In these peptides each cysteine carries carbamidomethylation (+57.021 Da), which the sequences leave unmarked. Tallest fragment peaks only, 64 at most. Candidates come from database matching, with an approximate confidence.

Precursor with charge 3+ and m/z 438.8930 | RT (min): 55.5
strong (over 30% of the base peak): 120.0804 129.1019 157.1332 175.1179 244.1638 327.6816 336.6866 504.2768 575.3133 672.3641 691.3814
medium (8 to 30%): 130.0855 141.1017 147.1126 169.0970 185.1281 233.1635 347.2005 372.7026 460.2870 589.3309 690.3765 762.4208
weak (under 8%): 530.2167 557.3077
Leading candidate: NDKDGIPATVER
Probability correct: 0.90
Theoretical neutral mass: 1313.6575 Da
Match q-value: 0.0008
Protein: Large ribosomal subunit protein uL2 (rplB, Q88QN2)
Location: 70-81
Protein's organism: Pseudomonas putida
Order not fixed by the main ion series: N1-G5, T9-E11
Annotated peaks:
175.1179: y1
327.6816: y6-H2O++
336.6866: y6++
504.2768: y4
530.2167: b5
557.3077: y5-H2O
575.3133: y5
672.3641: y6
Likely co-fragmented peptide: LATEIATR [z=2] - b2 185.1281, y3 347.2005, y4 460.2870, y5 589.3309, y6 690.3765

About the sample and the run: Sample origin: Pseudomonas putida KT2440. The sample: strain: PaW85 (KT2440 isogenic); material: whole cells; genotype: wild type; medium: M9 glucose + casamino acids; time: mid-log phase. The protease here was trypsin. The instrument was LTQ Orbitrap XL.